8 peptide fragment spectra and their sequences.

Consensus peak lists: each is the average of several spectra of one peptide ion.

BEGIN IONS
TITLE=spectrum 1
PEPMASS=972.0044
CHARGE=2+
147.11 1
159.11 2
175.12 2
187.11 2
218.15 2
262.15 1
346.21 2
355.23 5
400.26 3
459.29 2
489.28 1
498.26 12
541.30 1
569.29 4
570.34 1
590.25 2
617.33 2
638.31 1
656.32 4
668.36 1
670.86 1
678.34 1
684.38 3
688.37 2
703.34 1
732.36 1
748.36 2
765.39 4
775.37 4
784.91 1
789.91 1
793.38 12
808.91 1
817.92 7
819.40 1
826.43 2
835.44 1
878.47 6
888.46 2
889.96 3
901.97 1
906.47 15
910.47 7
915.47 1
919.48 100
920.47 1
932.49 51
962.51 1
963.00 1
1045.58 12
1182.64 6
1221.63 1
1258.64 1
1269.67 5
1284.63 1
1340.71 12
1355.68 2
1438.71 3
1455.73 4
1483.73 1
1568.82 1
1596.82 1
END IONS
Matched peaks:
* 147.11 = y1
* 218.15 = y2
* 346.21 = y4
* 459.29 = y5
* 765.39 = b7-NH3
* 819.40 = b15-NH3++
* 963.00 = prec-H2O++
* 1258.64 = y12
Top candidate: [Carboxymethyl]-LRGSVNPEC[Carbamidomethyl]TLAQLGAAK (0.90)

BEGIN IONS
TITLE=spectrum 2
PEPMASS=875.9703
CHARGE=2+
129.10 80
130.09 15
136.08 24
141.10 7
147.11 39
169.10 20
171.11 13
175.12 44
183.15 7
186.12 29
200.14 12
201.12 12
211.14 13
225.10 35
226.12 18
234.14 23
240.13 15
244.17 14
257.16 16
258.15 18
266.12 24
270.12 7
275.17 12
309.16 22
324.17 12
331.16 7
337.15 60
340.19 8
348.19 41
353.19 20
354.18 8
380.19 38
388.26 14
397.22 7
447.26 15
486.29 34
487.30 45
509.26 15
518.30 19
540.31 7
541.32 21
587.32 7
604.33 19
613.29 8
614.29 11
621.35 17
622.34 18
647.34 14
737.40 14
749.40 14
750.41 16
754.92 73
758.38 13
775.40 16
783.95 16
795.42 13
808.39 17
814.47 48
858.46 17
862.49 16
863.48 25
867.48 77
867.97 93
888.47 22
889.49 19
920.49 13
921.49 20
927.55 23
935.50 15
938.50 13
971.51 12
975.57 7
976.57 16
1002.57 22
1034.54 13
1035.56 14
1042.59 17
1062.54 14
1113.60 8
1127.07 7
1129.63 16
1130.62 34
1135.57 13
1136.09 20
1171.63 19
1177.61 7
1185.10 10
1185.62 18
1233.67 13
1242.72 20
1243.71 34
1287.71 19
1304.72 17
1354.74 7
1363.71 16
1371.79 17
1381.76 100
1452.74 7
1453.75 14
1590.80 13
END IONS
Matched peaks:
* 129.10 = y1-H2O
* 130.09 = y1-NH3
* 147.11 = y1
* 234.14 = y2
* 331.16 = y3-NH3
* 348.19 = y3
* 380.19 = b3
* 447.26 = y4
* 518.30 = y5
* 604.33 = b5-NH3
* 621.35 = b5
* 622.34 = y11++
* 647.34 = y6
* 749.40 = b6
* 750.41 = b13-H2O++
* 754.92 = y13++
* 758.38 = y7-H2O
* 862.49 = b7
* 867.48 = prec-NH3++
* 867.97 = prec-NH3++ iso1
* 889.49 = y8
* 975.57 = b8
* 1002.57 = y9
* 1113.60 = y10-NH3
* 1130.62 = y10
* 1233.67 = b10
* 1243.71 = y11
* 1287.71 = b11-NH3
* 1304.72 = b11
* 1354.74 = y12-NH3
* 1371.79 = y12
Top candidate: LEHQLQLLQ[Deamidated]EAVNSK (0.90); LEHQLQ[Deamidated]LLQEAVNSK (0.05)
The doubt is over which residue is modified.

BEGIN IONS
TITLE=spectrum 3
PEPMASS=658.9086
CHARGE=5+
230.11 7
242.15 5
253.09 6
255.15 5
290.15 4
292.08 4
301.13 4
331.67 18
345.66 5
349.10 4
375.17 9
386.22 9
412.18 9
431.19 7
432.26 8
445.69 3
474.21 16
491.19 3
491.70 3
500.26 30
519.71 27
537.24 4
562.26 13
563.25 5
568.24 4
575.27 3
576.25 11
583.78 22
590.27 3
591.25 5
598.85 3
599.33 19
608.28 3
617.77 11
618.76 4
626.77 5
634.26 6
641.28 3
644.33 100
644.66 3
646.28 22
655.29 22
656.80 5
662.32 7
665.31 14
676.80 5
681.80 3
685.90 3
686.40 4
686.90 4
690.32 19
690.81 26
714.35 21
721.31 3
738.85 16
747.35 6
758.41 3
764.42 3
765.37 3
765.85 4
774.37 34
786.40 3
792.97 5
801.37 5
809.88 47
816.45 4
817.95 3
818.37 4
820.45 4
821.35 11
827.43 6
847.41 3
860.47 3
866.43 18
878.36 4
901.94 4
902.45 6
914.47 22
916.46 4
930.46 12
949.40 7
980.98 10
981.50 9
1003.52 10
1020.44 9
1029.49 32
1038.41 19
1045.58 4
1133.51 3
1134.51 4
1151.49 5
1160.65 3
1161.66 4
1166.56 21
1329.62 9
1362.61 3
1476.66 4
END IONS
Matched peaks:
* 230.11 = internal TGA
* 242.15 = internal GAL
* 253.09 = internal HD
* 255.15 = y2-NH3
* 290.15 = internal AAF
* 301.13 = internal YH
* 375.17 = internal CGIT
* 386.22 = y3
* 500.26 = y4
* 575.27 = b5-H2O
* 576.25 = b5-NH3
* 583.78 = y10++
* 599.33 = y5
* 665.31 = y11++
* 714.35 = y6
* 738.85 = y12++
* 747.35 = b7-CH4SO
* 765.85 = y13-NH3++
* 774.37 = y13++
* 801.37 = y14-NH3++
* 809.88 = y14++
* 827.43 = y7
* 866.43 = y15++
* 901.94 = y16++
* 902.45 = y16++ iso1
* 914.47 = y8
* 930.46 = y17++
* 980.98 = y18++
* 981.50 = y18++ iso1
* 1029.49 = y9
* 1166.56 = y10
* 1329.62 = y11
Top candidate: RDSHPM[Oxidation]AVM[Oxidation]CGITGALAAFYHDSLDVNNPR (0.95)

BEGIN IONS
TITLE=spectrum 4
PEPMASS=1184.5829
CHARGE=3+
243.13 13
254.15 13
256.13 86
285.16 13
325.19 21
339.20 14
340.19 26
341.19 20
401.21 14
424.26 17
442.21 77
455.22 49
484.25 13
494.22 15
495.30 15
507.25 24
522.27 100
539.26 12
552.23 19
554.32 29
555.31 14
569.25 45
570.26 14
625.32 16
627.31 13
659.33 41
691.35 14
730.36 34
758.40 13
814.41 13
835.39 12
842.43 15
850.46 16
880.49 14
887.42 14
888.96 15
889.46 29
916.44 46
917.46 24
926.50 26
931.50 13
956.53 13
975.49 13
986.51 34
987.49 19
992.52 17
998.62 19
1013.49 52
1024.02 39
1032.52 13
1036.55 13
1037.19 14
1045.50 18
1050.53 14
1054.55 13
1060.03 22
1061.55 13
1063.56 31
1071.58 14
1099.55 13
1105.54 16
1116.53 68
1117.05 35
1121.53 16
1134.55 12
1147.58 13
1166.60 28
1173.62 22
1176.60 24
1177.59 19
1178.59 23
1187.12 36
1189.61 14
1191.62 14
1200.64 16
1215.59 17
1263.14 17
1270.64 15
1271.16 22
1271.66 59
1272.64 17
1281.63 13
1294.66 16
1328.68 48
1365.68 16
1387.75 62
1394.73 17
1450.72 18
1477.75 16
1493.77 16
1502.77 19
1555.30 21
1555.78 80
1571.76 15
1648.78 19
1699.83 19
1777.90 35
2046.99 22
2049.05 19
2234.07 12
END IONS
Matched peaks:
* 285.16 = internal VNA
* 325.19 = internal NPL
* 340.19 = internal PLE
* 424.26 = internal NPLV
* 455.22 = internal PLED
* 495.30 = internal PLVNA
* 522.27 = y4
* 569.25 = internal PLEDN
* 570.26 = internal PLEDN iso1
* 659.33 = y5
* 730.36 = y6
* 916.44 = y7
* 975.49 = y16++
* 1024.02 = y17++
* 1037.19 = y27+++
* 1045.50 = y8
* 1050.53 = y18-H2O++
* 1116.53 = y9
* 1178.59 = prec-H2O+++
* 1215.59 = y10
* 1271.16 = y22++
* 1271.66 = y22++ iso1
* 1328.68 = y11
* 1555.30 = y27++
* 1555.78 = b27-NH3++
* 1571.76 = y13
* 1699.83 = y14
* 2046.99 = y17
Top candidate: [Succinyl]-GVWPLEDNPLVNAPHIQNELVAEWAHPYSR (0.90)

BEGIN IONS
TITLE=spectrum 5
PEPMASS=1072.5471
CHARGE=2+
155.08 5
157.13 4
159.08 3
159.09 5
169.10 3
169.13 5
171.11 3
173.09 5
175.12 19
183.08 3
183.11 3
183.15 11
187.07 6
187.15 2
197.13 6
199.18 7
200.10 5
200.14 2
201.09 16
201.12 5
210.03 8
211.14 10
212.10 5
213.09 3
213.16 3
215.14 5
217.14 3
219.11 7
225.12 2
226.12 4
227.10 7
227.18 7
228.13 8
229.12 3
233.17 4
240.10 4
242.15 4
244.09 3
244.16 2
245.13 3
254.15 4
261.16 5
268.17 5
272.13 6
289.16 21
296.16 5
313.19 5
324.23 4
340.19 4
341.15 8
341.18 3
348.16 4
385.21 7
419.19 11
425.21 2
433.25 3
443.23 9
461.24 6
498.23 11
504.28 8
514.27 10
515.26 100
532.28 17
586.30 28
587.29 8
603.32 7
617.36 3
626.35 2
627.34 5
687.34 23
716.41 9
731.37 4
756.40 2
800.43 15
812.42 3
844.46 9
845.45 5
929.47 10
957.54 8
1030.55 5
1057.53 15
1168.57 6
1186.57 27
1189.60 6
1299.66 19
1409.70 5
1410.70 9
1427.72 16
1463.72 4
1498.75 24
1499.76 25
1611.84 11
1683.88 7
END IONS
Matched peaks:
* 169.10 = internal AP
* 173.09 = a2
* 175.12 = y1
* 183.08 = b2-H2O
* 187.15 = internal LT-CO
* 197.13 = internal LT-H2O
* 201.09 = b2
* 215.14 = internal LT
* 219.11 = internal FA
* 227.10 = internal PE
* 233.17 = internal IF-CO
* 244.09 = internal EN
* 261.16 = internal IF
* 289.16 = y2
* 296.16 = b3-H2O
* 341.15 = internal PEN
* 385.21 = internal ALAQ[Deamidated]
* 433.25 = a4
* 443.23 = b4-H2O
* 461.24 = b4
* 498.23 = y4-NH3
* 504.28 = a5
* 514.27 = b5-H2O
* 515.26 = y4
* 532.28 = b5
* 586.30 = y5
* 587.29 = y5 iso1
* 687.34 = y6
* 716.41 = b7
* 800.43 = y7
* 845.45 = b8
* 929.47 = y8
* 1057.53 = y9
* 1168.57 = y10-H2O
* 1186.57 = y10
* 1299.66 = y11
* 1410.70 = y12-H2O
* 1611.84 = b15-H2O
* 1683.88 = y15
Top candidate: EAIFALAQ[Deamidated]IEQELTAPENR (0.99)

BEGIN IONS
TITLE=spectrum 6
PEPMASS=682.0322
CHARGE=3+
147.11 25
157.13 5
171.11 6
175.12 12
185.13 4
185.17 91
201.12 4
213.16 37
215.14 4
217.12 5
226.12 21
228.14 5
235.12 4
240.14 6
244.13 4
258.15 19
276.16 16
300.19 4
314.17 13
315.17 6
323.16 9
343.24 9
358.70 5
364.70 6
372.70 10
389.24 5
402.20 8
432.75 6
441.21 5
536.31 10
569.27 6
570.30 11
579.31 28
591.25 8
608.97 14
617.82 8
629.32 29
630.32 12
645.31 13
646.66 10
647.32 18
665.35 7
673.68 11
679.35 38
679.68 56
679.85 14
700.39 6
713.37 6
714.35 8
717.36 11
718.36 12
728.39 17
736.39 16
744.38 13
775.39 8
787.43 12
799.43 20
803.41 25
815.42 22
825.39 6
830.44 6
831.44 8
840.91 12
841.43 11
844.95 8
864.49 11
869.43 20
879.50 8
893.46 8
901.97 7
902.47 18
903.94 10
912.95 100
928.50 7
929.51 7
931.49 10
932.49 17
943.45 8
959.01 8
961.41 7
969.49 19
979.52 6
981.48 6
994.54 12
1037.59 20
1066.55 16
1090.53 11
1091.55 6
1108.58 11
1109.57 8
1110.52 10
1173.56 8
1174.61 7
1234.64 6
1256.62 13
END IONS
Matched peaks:
* 147.11 = y1
* 185.17 = a2
* 213.16 = b2
* 258.15 = y2-H2O
* 276.16 = y2
* 300.19 = b3
* 315.17 = internal DKA
* 389.24 = y3
* 432.75 = y7++
* 536.31 = y4
* 665.35 = y5
* 736.39 = y6
* 864.49 = y7
* 979.52 = y8
Top candidate: VLSGPQAQRAGDKAEFIEK (0.99)

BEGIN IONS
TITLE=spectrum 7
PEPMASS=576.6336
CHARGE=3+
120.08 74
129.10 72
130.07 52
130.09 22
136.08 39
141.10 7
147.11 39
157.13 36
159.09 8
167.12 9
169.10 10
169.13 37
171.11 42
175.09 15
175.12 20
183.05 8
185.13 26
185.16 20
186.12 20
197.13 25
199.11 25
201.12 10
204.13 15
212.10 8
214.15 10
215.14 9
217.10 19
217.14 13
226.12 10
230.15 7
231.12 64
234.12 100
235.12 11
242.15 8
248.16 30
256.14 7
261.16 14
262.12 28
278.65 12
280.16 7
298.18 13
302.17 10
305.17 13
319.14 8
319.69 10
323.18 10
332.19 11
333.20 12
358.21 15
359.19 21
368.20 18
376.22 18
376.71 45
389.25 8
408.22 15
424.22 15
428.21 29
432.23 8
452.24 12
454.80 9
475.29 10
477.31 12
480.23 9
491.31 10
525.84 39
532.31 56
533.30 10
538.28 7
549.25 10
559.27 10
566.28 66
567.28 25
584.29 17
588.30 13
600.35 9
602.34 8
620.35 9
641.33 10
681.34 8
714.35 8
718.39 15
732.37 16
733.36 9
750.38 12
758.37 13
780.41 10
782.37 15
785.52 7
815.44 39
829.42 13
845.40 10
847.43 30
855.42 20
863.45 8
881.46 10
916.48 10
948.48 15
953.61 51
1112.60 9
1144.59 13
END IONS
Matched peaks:
* 120.08 = imm. F
* 129.10 = y1-H2O
* 130.09 = y1-NH3
* 147.11 = y1
* 159.09 = imm. W
* 230.15 = y2-H2O
* 234.12 = a2
* 248.16 = y2
* 262.12 = b2
* 280.16 = internal PVT-H2O
* 298.18 = internal PVT
* 319.14 = b3
* 323.18 = internal GKH
* 333.20 = internal FGK
* 358.21 = y3-H2O
* 359.19 = y3-NH3
* 376.22 = y3
* 424.22 = y7++
* 432.23 = b8-H2O++
* 475.29 = y4
* 532.31 = y5
* 533.30 = y5 iso1
* 566.28 = b5-H2O
* 567.28 = b5-NH3
* 584.29 = b5
* 641.33 = y11++
* 681.34 = b6
* 718.39 = y6
* 732.37 = b13-NH3++
* 780.41 = b7
* 829.42 = y7-H2O
* 847.43 = y7
* 863.45 = b8-H2O
* 881.46 = b8
* 948.48 = y8
* 1144.59 = y10
Top candidate: NFGKHPVTP[Dioxidation]WGVQTK (0.99)

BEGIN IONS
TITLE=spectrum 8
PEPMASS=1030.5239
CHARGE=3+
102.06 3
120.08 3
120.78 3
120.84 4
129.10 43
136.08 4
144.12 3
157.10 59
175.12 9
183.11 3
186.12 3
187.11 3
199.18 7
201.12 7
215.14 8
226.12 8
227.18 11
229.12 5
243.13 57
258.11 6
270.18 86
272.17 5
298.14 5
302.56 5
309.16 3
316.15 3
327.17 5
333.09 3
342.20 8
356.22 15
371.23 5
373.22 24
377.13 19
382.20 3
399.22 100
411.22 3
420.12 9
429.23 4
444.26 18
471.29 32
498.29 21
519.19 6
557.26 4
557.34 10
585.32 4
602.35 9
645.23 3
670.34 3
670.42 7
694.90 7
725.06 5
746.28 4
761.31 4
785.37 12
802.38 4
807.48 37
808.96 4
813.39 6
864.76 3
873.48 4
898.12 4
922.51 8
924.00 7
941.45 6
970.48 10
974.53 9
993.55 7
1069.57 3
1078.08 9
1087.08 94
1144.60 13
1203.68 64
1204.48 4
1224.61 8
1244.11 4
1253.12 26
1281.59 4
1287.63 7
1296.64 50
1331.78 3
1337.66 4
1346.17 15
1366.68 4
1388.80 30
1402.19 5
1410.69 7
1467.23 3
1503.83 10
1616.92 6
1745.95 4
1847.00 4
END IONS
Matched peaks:
* 102.06 = imm. E
* 129.10 = a1
* 157.10 = b1
* 175.12 = y1
* 186.12 = internal GK
* 187.11 = internal VS
* 199.18 = internal LL-CO
* 201.12 = internal EV-CO
* 215.14 = internal LE-CO
* 226.12 = internal PQ
* 227.18 = internal LL
* 229.12 = internal EV
* 243.13 = internal LE
* 270.18 = b2
* 298.14 = internal EVS-H2O
* 309.16 = internal PQT-H2O
* 316.15 = internal EVS
* 327.17 = internal PQT
* 333.09 = internal GC[Carbamidomethyl]D
* 342.20 = internal LEV
* 371.23 = a3
* 373.22 = y3
* 399.22 = b3
* 420.12 = internal SGC[Carbamidomethyl]D
* 429.23 = internal LEVS
* 444.26 = y4
* 498.29 = b4
* 557.26 = internal PQTTE
* 557.34 = y5
* 585.32 = b5
* 602.35 = y11++
* 670.34 = internal PQTTEL
* 670.42 = y6
* 694.90 = y13++
* 802.38 = b7
* 807.48 = y7
* 808.96 = y15++
* 873.48 = y16++
* 922.51 = y8
* 924.00 = y17++
* 974.53 = y18++
* 993.55 = y9
* 1078.08 = y20-H2O++
* 1087.08 = y20++
* 1144.60 = y21++
* 1203.68 = y11
* 1224.61 = y22++
* 1244.11 = y23-H2O++
* 1253.12 = y23++
* 1287.63 = y24-H2O++
* 1296.64 = y24++
* 1331.78 = y12
* 1337.66 = y25-NH3++
* 1346.17 = y25++
* 1388.80 = y13
* 1402.19 = y26-NH3++
* 1410.69 = y26++
* 1467.23 = y27++
* 1503.83 = y14
* 1616.92 = y15
* 1745.95 = y16
* 1847.00 = y17
Top candidate: [Carbamyl]-ILEVSGC[Carbamidomethyl]DPQTTELDGKPLADHLLAPTR (0.99)

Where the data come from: The sample was prepared from Escherichia coli. Fragmentation type: HCD.